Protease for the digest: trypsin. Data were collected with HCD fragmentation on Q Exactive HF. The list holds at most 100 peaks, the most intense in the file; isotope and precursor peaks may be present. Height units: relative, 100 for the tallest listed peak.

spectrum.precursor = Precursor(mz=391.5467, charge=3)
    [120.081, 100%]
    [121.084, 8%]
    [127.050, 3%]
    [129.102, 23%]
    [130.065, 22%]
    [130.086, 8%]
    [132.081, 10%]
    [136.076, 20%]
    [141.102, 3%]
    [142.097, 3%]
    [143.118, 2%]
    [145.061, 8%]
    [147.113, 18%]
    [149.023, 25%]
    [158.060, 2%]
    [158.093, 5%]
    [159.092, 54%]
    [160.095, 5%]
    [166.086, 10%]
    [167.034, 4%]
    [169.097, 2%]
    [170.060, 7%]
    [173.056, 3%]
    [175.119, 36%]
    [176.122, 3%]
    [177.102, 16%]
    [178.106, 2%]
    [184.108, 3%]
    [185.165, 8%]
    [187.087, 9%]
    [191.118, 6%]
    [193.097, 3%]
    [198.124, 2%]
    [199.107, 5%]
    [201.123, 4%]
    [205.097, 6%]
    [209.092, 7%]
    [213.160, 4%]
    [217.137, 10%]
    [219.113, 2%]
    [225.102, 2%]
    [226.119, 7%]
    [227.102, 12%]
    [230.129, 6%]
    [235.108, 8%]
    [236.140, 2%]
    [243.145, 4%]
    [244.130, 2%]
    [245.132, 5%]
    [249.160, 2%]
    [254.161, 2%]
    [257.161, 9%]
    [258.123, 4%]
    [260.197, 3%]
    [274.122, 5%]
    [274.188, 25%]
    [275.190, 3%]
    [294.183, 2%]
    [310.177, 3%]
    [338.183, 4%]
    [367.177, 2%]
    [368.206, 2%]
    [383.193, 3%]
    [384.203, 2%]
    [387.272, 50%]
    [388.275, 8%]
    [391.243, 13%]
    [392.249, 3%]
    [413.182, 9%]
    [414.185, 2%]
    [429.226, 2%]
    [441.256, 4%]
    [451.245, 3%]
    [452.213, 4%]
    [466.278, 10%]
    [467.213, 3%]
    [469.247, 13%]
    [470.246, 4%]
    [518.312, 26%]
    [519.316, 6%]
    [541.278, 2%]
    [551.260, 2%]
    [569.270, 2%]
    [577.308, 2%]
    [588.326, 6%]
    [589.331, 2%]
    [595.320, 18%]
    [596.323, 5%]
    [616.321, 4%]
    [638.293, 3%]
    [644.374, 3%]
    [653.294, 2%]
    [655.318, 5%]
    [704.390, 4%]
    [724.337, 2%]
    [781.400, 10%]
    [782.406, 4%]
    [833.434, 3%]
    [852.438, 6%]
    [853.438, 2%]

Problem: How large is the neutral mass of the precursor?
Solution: That works out to 1171.618 Da: (m/z − 1.00728) × 3.

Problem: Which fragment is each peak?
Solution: 175.119 = y1 +R, 274.188 = y2 +V, 387.272 = y3 +I, 518.312 = y4 +M, 704.390 = y5 +W, 833.434 = y6 +E, 243.145 = b2 +NK, 655.318 = b5 +PEW, 158.093 = y1-NH3, 257.161 = y2-NH3, 226.119 = b2-NH3, 452.213 = b4-NH3, 638.293 = b5-NH3, 413.182 = internal PEW, 541.278 = internal KPEW, 159.092 = Imm-W, 160.095 = Imm-W M+1, 176.122 = y1 M+1, 275.190 = y2 M+1, 388.275 = y3 M+1, 414.185 = internal PEW M+1, 519.316 = y4 M+1

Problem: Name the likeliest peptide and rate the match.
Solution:
  NKPEWMIVR (confidence 0.99)

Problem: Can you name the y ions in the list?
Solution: y1, y2, y3, y4, y5 and y6.

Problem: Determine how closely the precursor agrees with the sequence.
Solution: Referenced to the computed m/z of 391.5463, the error is +0.9 ppm.